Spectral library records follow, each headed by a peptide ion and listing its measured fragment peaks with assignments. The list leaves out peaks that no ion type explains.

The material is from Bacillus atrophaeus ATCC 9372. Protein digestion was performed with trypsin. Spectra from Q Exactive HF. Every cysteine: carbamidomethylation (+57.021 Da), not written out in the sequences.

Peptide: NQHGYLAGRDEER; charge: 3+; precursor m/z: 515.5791
<pre>
110.072;62 [Imm-H],
175.118;37 [y1],
226.081;20 [b2-NH3],
304.161;30 [y2],
433.201;15 [y3],
434.879;34 [y11+++],
464.232;12 [y8-H2O++],
554.774;16 [y9++],
583.286;100 [y10++],
651.817;87 [y11++]
</pre>
Confidence: 0.99

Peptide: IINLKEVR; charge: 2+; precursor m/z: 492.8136
<pre>
72.081;11 [Imm-V],
84.045;6 [Imm-E-H2O],
84.081;11 [Imm-K-NH3],
86.097;100 [Imm-L/I],
102.055;4 [Imm-E],
175.119;13 [y1],
199.180;61 [a2],
200.139;7 [internal IN-CO],
227.175;14 [b2],
228.133;7 [internal IN],
274.186;19 [y2],
322.706;4 [y5++],
341.219;18 [b3],
371.218;5 [y6-NH3++],
379.729;34 [y6++],
403.230;11 [y3],
436.272;28 [y7++],
484.303;5 [precursor-NH3++],
531.324;24 [y4],
644.409;15 [y5],
741.427;7 [y6-NH3],
758.449;59 [y6]
</pre>
Confidence: 0.99